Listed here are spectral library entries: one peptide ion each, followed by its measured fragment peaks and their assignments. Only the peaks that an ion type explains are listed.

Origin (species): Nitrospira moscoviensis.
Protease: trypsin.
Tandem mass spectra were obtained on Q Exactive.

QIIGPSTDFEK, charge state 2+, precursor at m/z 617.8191
86.097   100.0 "imm(L/I)"
101.071   6.9 "a1"
102.055   8.7 "imm(E)"
120.081   43.9 "imm(F)"
129.102   40.3 "y1-H2O"
130.086   17.7 "y1-NH3"
147.112   20.3 "y1"
214.154   50.6 "a2"
224.138   21.8 "b2-H2O"
242.150   12.3 "b2"
337.222   8.2 "b3-H2O"
412.192   11.9 "y7++"
423.224   9.4 "y3"
639.296   6.9 "y5"
726.329   9.1 "y6"
823.379   8.8 "y7"
880.399   28.6 "y8"
993.478   14.1 "y9"
Probability: 99%

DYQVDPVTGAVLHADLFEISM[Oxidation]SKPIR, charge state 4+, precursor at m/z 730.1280
200.140   9.9 "QV-CO internal"
201.125   6.7 "VT internal"
209.104   3.6 "HA internal"
213.088   13.1 "DP internal"
228.135   9.6 "QV internal"
230.114   7.6 "TGA internal"
251.103   100.0 "a2"
251.150   5.1 "LH internal"
261.088   4.7 "b2-H2O"
279.098   25.9 "b2"
292.130   5.1 "YQ internal"
298.177   9.3 "PVT internal"
312.156   12.8 "VDP internal"
329.184   7.4 "VTGA internal"
385.257   20.6 "y3"
389.147   5.1 "b3-H2O"
407.157   26.4 "b3"
426.237   5.4 "PVTGA internal"
437.216   5.1 "LHAD internal"
506.228   3.6 "b4"
513.354   4.8 "y4"
600.387   9.4 "y5"
683.423   5.0 "y6-CH4SO"
770.455   16.9 "y7-CH4SO"
798.430   5.7 "y14-CH4SO++"
830.430   8.3 "y14++"
834.452   16.4 "y7"
854.977   4.2 "y15-CH4SO++"
883.538   8.0 "y8-CH4SO"
886.969   4.2 "y15++"
887.471   6.3 "y15++ isotope"
947.536   5.8 "y8"
1000.536   5.0 "y18++"
1012.584   6.8 "y9-CH4SO"
1019.065   4.8 "y19-CH4SO++"
1019.566   7.6 "y19-CH4SO++ isotope"
1051.061   12.1 "y19++"
1076.577   7.0 "y9"
1159.647   6.6 "y10-CH4SO"
1223.650   6.3 "y10"
1272.729   5.2 "y11-CH4SO"
1387.766   5.8 "y12-CH4SO"
1451.768   6.1 "y12"
1458.806   8.2 "y13-CH4SO"
1522.799   8.1 "y13"
1595.863   4.3 "y14-CH4SO"
1659.837   5.7 "y14"
Probability: 99%

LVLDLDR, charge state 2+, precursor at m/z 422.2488
72.081   37.8 "imm(V)"
86.097   100.0 "imm(L/I)"
88.040   5.4 "imm(D)"
112.087   4.6 "imm(R-NH3)"
175.118   25.6 "y1"
185.164   39.3 "a2"
201.123   4.1 "LD-CO internal"
213.159   8.1 "b2"
229.117   4.3 "LD internal"
403.226   15.5 "y3"
518.254   6.5 "y4"
631.337   20.1 "y5"
Probability: 85%

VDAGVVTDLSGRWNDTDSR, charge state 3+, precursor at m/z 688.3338
157.097   2.7 "GV internal"
158.093   4.0 "y1-NH3"
159.077   2.4 "DA-CO internal"
159.092   15.4 "imm(W)"
171.150   3.4 "VV-CO internal"
173.129   2.6 "VT-CO internal"
175.120   9.3 "y1"
183.113   3.4 "VT-H2O internal"
187.073   4.7 "DA internal"
187.108   14.4 "a2"
199.145   2.7 "VV internal"
201.123   3.1 "VT internal"
215.103   30.7 "b2"
217.082   2.4 "TD internal"
228.135   9.3 "AGV internal"
244.093   14.9 "DAG internal"
245.125   4.8 "y2-NH3"
262.152   100.0 "y2"
286.141   5.2 "b3"
315.167   9.1 "a4"
325.152   7.0 "b4-H2O"
327.202   2.3 "AGVV internal"
343.162   23.3 "b4"
414.235   6.4 "a5"
442.231   6.0 "b5"
478.227   18.3 "y4"
597.266   2.4 "y10++"
653.807   17.0 "y11++"
711.325   4.5 "y12++"
761.850   17.6 "y13++"
811.384   30.6 "y14++"
860.920   5.6 "y15++"
889.427   10.0 "y16++"
893.376   3.9 "y7"
924.947   14.0 "y17++"
982.461   9.5 "y18++"
1176.516   3.1 "y10-NH3"
Probability: 99%